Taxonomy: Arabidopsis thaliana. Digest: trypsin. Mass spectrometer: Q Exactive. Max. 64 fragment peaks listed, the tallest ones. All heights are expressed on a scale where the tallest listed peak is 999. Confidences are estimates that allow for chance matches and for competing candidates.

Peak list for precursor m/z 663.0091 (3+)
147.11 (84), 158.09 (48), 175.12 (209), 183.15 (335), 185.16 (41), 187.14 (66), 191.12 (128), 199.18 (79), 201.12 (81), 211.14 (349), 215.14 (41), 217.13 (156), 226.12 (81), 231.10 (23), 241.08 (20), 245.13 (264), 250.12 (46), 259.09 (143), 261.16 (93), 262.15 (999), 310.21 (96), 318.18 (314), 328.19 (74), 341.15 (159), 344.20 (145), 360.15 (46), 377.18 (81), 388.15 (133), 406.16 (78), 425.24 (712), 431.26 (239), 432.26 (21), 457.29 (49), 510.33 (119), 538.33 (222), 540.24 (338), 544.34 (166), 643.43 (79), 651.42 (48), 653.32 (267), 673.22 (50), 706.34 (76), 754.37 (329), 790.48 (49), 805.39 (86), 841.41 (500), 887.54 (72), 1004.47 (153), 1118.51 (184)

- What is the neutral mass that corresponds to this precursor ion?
  Taking the proton mass 1.00728 off the m/z and then multiplying by 3 gives 1986.005 Da.

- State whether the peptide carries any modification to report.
  No, none to report.

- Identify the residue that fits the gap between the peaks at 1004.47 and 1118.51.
  The peaks are 114.04 apart, matching asparagine (N) with residue mass 114.04.

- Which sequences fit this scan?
  FAPLVDIINYSTLYDSR
Probability: 99%

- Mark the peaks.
  - 262.15: y2
- 425.24: int. PLVD
- 841.41: y7
- 211.14: int. PL
- 540.24: y4
- 183.15: int. PL-CO
- 754.37: y6
- 653.32: y5
- 245.13: y2-NH3
- 538.33: int. PLVDI
- 175.12: y1
- 1118.51: y9
- 1004.47: y8
- 191.12: a2
- 310.21: int. PLV
- 377.18: y3
- 328.19: int. LVD
- 187.14: int. TL-CO
- 158.09: y1-NH3
- 360.15: y3-NH3
- 215.14: int. TL

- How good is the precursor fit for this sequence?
  The theoretical value, m/z 663.0106, yields a relative error of -2.2 ppm.

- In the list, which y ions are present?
  y1, y2, y3, y4, y5, y6, y7, y8 and y9.

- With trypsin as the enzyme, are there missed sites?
  Count: 0.

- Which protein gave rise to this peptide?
  Protein SHOOT GRAVITROPISM 6 (SGR6, F4IP13), residues 1568 to 1584; the same sequence is also encoded elsewhere (other genes: 2).